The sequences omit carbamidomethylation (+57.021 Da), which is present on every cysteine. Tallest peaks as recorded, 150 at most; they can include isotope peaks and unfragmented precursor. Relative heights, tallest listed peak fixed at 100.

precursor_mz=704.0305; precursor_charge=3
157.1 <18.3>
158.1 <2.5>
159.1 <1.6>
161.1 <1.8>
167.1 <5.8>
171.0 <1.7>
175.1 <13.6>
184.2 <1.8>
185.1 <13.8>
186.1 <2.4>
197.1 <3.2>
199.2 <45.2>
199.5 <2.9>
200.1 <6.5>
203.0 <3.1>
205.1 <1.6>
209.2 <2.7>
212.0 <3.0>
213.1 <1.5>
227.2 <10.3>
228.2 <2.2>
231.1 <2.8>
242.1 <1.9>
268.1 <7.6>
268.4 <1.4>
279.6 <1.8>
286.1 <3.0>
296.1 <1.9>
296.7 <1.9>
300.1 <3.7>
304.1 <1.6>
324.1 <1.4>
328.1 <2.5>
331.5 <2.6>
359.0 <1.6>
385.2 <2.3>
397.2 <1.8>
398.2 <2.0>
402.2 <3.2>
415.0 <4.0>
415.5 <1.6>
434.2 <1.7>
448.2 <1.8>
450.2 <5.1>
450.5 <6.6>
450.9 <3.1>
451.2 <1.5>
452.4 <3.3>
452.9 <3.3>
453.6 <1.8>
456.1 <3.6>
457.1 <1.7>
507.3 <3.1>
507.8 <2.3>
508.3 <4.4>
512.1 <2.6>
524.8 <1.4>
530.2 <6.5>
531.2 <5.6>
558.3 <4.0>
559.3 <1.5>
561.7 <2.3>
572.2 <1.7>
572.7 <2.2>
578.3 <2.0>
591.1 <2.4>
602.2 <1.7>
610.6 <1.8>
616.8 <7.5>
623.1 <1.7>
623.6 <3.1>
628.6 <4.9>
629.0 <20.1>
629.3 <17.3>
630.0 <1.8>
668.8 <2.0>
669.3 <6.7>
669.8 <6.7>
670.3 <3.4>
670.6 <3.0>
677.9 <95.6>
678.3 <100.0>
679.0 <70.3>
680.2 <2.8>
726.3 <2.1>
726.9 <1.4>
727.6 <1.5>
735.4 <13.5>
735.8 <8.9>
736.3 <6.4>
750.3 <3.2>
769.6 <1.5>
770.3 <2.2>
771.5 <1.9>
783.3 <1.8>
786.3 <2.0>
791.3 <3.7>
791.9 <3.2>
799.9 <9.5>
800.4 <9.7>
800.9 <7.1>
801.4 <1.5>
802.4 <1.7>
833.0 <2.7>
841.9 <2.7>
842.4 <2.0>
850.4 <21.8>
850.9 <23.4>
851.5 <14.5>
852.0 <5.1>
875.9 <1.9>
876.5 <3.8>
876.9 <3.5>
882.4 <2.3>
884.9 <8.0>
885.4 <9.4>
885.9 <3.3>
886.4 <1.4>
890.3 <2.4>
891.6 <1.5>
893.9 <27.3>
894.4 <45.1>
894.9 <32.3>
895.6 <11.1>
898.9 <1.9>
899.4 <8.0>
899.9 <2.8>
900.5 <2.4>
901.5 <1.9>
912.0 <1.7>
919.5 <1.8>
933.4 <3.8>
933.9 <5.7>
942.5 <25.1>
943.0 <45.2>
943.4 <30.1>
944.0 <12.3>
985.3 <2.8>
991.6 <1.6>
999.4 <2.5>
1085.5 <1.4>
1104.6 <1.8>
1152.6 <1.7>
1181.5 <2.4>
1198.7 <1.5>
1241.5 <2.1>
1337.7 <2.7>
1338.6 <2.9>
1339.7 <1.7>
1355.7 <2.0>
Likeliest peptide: IIPSTEDPNEDIVERNIR - 99%
PTMs: none
Molecular formula: C89H148N26O33
Monoisotopic mass: 2109.0702 Da
Precursor mass error: -0.3 ppm
Backbone bonds with an ion: 11 of 17
Protein: Immunoglobulin J chain (Jchain, P01592)
Organism: Mus musculus
Neutral mass: 2109.070 Da
Residues the ladder does not order: N9-D11, I12-E14, N16-I17
What each peak is:
175.1 → y_1
402.2 → y_3
558.3 → y_4
899.4 → y_7
629.3 → y_10^2+
678.3 → y_11^2+
735.4 → y_12^2+
800.4 → y_13^2+
850.9 → y_14^2+
894.4 → y_15^2+
942.5 → y_16^2+
629.0 → y_16^3+
227.2 → b_2
157.1 → y_1-H2O
884.9 → y_15-H2O^2+
209.2 → b_2-H2O
199.2 → a_2
559.3 → y_4 isotope

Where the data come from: The sample comes from Mus musculus. Protease: trypsin. Fragments were measured at unit resolution, so match them within 0.5 m/z.